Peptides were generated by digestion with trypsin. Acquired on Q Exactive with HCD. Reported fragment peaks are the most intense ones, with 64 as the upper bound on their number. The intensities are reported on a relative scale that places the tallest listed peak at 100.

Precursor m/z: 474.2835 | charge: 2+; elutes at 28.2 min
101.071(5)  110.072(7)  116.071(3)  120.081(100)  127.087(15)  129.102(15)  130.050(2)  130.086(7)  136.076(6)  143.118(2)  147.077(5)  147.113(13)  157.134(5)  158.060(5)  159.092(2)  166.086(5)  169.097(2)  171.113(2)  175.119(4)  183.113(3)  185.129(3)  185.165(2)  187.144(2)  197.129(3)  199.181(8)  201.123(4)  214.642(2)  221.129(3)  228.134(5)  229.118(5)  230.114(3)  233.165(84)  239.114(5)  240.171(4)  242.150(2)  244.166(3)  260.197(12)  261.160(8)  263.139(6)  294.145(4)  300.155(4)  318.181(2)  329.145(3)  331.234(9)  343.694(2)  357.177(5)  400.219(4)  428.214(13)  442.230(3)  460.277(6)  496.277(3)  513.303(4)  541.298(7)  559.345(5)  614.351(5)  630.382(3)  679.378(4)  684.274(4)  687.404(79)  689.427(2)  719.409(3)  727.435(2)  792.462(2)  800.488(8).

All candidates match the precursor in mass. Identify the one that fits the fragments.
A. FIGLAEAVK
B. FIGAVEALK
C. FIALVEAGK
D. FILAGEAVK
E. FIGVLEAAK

The answer is B.

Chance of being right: 0.99
Fragment annotation: 120.08 -> Imm-F; 233.17 -> a2+; 687.40 -> y7+; 129.10 -> y1-H2O+; 147.11 -> y1+; 260.20 -> y2+; 331.23 -> y3+; 261.16 -> b2+; 800.49 -> y8+; 130.09 -> y1-NH3+; 460.28 -> y4+; 228.13 -> internal-GAV; 157.13 -> internal-AL-CO; 229.12 -> internal-VE; 559.35 -> y5+; 357.18 -> internal-GAVE; 300.16 -> internal-AVE; 201.12 -> internal-VE-CO; 185.13 -> internal-AL; 630.38 -> y6+; 318.18 -> b3+; 143.12 -> internal-IG-CO; 171.11 -> internal-IG; 242.15 -> internal-IGA